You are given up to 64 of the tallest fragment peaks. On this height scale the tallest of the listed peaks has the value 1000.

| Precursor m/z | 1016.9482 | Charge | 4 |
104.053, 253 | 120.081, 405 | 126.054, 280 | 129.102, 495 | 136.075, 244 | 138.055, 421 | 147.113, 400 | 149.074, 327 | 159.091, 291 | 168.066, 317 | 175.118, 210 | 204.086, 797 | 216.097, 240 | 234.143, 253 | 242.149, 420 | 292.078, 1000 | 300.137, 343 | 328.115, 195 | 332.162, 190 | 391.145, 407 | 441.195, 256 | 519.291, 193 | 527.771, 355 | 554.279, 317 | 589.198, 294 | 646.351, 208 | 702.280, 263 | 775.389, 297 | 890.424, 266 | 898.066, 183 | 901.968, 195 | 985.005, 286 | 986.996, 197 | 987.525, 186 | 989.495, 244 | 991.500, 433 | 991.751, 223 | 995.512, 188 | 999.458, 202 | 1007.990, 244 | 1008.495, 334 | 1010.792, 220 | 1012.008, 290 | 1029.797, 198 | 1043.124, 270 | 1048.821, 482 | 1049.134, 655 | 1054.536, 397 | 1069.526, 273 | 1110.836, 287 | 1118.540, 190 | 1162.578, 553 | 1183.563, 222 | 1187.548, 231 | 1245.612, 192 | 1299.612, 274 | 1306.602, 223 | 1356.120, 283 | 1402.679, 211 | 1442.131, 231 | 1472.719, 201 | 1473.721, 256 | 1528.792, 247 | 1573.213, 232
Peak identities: 104.053 Imm-M; 120.081 Imm-F; 129.102 y1-H2O; 136.075 Imm-Y; 147.113 y1; 159.091 Imm-W; 292.078 b2; 391.145 b3; 646.351 y7; 775.389 y8; 890.424 y9; 989.495 y10; 1010.792 y27^3; 1012.008 y18^2; 1029.797 y28^3; 1048.821 y29^3; 1069.526 y19^2; 1110.836 y30^3; 1118.540 y11; 1183.563 y21^2; 1187.548 y32^3; 1356.120 y24^2; 1442.131 y26^2
Likeliest peptide: MC[Carbamidomethyl]VNTEWGGFGDNGC[Propionamide]IDDIRTQYDKEVDEGSLNAGK
Chance of being right: 65%
Neutral mass: 4063.764 Da

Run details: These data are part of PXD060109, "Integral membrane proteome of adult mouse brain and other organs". This sample is of Mus musculus origin. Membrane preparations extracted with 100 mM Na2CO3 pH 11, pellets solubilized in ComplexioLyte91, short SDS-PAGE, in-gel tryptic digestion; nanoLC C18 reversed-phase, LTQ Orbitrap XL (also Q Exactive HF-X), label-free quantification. Experimental condition: genotype: wild type; material: intestine; extract: integral membrane fraction (carbonate-extracted); time: adult. The digest was prepared with trypsin.